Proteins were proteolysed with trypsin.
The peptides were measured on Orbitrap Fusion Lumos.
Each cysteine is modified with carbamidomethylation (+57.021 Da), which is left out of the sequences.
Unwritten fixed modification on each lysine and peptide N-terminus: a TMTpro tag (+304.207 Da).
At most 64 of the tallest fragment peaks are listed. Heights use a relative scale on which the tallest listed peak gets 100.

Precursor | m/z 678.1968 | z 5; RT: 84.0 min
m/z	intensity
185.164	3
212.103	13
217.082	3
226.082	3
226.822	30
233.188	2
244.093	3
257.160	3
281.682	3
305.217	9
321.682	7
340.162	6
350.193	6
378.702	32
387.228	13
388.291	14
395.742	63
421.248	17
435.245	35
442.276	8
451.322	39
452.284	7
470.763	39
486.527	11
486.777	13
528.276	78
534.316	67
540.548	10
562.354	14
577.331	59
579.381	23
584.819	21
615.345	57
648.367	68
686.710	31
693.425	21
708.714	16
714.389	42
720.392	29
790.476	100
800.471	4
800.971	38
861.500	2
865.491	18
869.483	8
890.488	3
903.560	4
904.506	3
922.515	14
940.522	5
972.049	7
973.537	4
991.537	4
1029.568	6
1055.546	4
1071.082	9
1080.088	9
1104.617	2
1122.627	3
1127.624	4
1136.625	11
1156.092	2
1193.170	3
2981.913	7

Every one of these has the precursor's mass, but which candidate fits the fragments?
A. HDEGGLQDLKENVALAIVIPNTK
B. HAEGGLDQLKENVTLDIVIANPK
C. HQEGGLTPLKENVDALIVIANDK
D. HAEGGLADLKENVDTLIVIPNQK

Choice D (HAEGGLADLKENVDTLIVIPNQK).

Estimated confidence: firm
Labelled peaks:
790.48,y(4)
528.28,b(8)++
648.37,b(13)+++
534.32,b(10)+++
395.74,y(4)++
577.33,b(11)+++
615.35,b(12)+++
470.76,b(7)++
451.32,y(1)
800.97,b(10)++
435.25,b(6)++
378.70,b(5)++
686.71,b(14)+++
720.39,b(15)+++
579.38,y(2)
693.43,y(3)
584.82,b(9)++
865.49,b(11)++
562.35,y(2)-NH3
922.52,b(12)++
387.23,y(4)-NH3++
212.10,PN internal
1136.63,b(16)++
1080.09,b(15)++
305.22,tag ion
1071.08,b(15)-H2O++
869.48,b(6)
442.28,b(1)
972.05,b(13)++
321.68,b(3)++
452.28,y(5)++
1029.57,b(14)++
350.19,b(4)++
340.16,PNQ internal
940.52,b(7)
1055.55,b(8)
1127.62,b(16)-H2O++
903.56,y(5)
281.68,y(2)-NH3++
257.16,b(2)++
244.09,EN internal
1193.17,b(17)++
217.08,DT internal
226.08,EN-H2O internal